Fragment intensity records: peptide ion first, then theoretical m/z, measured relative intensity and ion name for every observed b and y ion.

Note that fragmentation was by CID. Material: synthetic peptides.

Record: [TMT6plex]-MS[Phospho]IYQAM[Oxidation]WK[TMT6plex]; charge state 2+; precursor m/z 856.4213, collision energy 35
1351.632 7 <y8>
1336.567 13 <b8>
1184.634 61 <y7>
1150.488 14 <b7>
1071.549 89 <y6>
1003.452 25 <b6>
932.415 43 <b5>
908.486 34 <y5>
804.356 42 <b4>
780.428 49 <y4>
709.390 27 <y3>
676.320 1 <y8 2+>
641.293 8 <b3>
562.355 48 <y2>
528.209 16 <b2>
376.276 100 <y1>
361.211 36 <b1>

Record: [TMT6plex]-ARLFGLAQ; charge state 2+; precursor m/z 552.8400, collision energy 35
958.604 38 <b7>
887.566 26 <b6>
804.473 6 <y7>
774.482 8 <b5>
717.461 6 <b4>
648.372 3 <y6>
570.393 4 <b3>
535.287 13 <y5>
479.805 100 <b7 2+>
457.308 13 <b2>
444.287 49 <b6 2+>
402.740 2 <y7 2+>
388.219 15 <y4>
359.234 5 <b4 2+>
331.198 1 <y3>
301.207 4 <b1>
218.114 10 <y2>

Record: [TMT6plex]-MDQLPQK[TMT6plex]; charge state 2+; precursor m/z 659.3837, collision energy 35
957.557 13 <y6>
942.492 8 <b6>
842.530 33 <y5>
814.433 2 <b5>
717.380 51 <b4>
714.471 15 <y4>
604.296 44 <b3>
601.387 100 <y3>
504.334 5 <y2>
479.282 1 <y6 2+>
476.238 64 <b2>
376.276 19 <y1>
361.211 6 <b1>

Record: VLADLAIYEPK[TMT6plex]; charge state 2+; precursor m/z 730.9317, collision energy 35
1085.588 6 <b10>
1062.640 7 <y7>
988.535 59 <b9>
949.556 13 <y6>
878.518 23 <y5>
859.492 20 <b8>
765.434 69 <y4>
696.429 43 <b7>
681.398 10 <y10 2+>
624.855 4 <y9 2+>
602.371 38 <y3>
583.345 22 <b6>
531.823 1 <y7 2+>
512.308 15 <b5>
473.328 100 <y2>
399.224 3 <b4>
376.276 24 <y1>

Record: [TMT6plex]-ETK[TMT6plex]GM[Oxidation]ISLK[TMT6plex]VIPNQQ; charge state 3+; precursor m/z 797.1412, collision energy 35
1255.757 1 <y9>
1122.174 3 <b14 2+>
1058.144 5 <b13 2+>
1055.641 1 <y7>
1016.105 1 <y14 2+>
952.596 100 <b11 2+>
896.055 27 <b10 2+>
874.540 2 <b4>
846.520 10 <b9 2+>
684.924 4 <y10 2+>
667.891 3 <b8 2+>
611.349 2 <b7 2+>
599.315 4 <y5>
567.833 2 <b6 2+>
511.291 1 <b5 2+>
486.231 24 <y4>

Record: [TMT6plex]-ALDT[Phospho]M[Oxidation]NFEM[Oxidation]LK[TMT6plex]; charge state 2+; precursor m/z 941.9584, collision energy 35
1582.710 5 <y10>
1507.641 15 <b10>
1469.625 6 <y9>
1394.557 5 <b9>
1354.599 25 <y8>
1247.522 18 <b8>
1173.585 44 <y7>
1118.479 8 <b7>
1026.549 14 <y6>
971.411 7 <b6>
912.506 52 <y5>
857.368 34 <b5>
765.438 17 <y4>
735.316 10 <y9 2+>
710.332 22 <b4>
636.395 16 <y3>
587.296 5 <y7 2+>
529.318 95 <b3>
513.778 2 <y6 2+>
489.360 29 <y2>
414.291 15 <b2>
376.276 100 <y1>
301.207 15 <b1>

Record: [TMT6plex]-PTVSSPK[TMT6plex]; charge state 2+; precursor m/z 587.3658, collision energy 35
847.509 18 <y6>
798.456 8 <b6>
746.461 26 <y5>
701.403 44 <b5>
647.393 100 <y4>
614.371 26 <b4>
560.361 39 <y3>
527.339 51 <b3>
473.328 99 <y2>
428.271 39 <b2>
424.258 4 <y6 2+>
376.276 39 <y1>
373.734 4 <y5 2+>
327.223 4 <b1>
324.200 1 <y4 2+>

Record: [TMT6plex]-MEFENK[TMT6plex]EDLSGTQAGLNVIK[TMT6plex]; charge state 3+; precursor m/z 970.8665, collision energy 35
1738.872 1 <b11>
1681.851 2 <b10>
1673.927 1 <y14>
1594.819 3 <b9>
1544.885 3 <y13>
1481.735 6 <b8>
1429.858 27 <y12>
1366.708 2 <b7>
1316.774 9 <y11>
1268.162 28 <b19 2+>
1237.665 3 <b6>
1229.741 11 <y10>
1211.173 9 <y18 2+>
1172.720 6 <y9>
1137.639 7 <y17 2+>
1105.064 16 <b16 2+>
1073.118 9 <y16 2+>
1071.672 9 <y8>
1020.011 19 <b14 2+>
1016.096 3 <y15 2+>
943.614 36 <y7>
880.407 8 <b5>
872.577 36 <y6>
869.940 10 <b11 2+>
841.429 3 <b10 2+>
837.467 6 <y14 2+>
797.913 24 <b9 2+>
772.946 4 <y13 2+>
766.364 11 <b4>
741.371 100 <b8 2+>
715.432 16 <y12 2+>
683.857 52 <b7 2+>
658.890 2 <y11 2+>
637.322 6 <b3>
619.336 7 <b6 2+>
615.374 2 <y10 2+>
588.428 10 <y3>
586.864 2 <y9 2+>
536.340 1 <y8 2+>
490.253 27 <b2>
472.311 3 <y7 2+>
376.276 30 <y1>
361.211 4 <b1>

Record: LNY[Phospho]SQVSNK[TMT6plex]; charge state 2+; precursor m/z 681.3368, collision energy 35
1134.539 7 <y7>
986.398 9 <b8>
891.510 21 <y6>
872.355 7 <b7>
804.478 10 <y5>
785.323 36 <b6>
686.255 2 <b5>
676.419 17 <y4>
624.795 11 <y8 2+>
577.351 100 <y3>
567.773 12 <y7 2+>
558.196 14 <b4>
490.319 22 <y2>
471.164 20 <b3>
446.258 2 <y6 2+>
376.276 25 <y1>
228.134 3 <b2>

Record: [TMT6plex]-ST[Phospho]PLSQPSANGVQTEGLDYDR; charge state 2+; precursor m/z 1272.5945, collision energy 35
1976.953 4 <b17>
1836.836 9 <y17>
1806.847 3 <b15>
1749.804 3 <y16>
1621.745 35 <y15>
1576.757 3 <b13>
1524.693 3 <y14>
1448.698 6 <b12>
1437.661 4 <y13>
1366.623 5 <y12>
1349.630 6 <b11>
1292.609 4 <b10>
1252.580 100 <y11>
1195.559 20 <y10>
1178.566 20 <b9>
1114.497 2 <y20 2+>
1107.528 2 <b8>
1096.491 11 <y9>
1023.990 3 <y19 2+>
1020.496 9 <b7>
975.464 2 <y18 2+>
968.432 15 <y8>
923.444 13 <b6>
875.406 2 <y16 2+>
867.384 6 <y7>
811.376 3 <y15 2+>
795.385 3 <b5>
762.850 1 <y14 2+>
738.342 22 <y6>
719.334 1 <y13 2+>
708.353 14 <b4>
683.815 1 <y12 2+>
681.320 2 <y5>
568.236 4 <y4>
498.216 23 <b2>
453.209 17 <y3>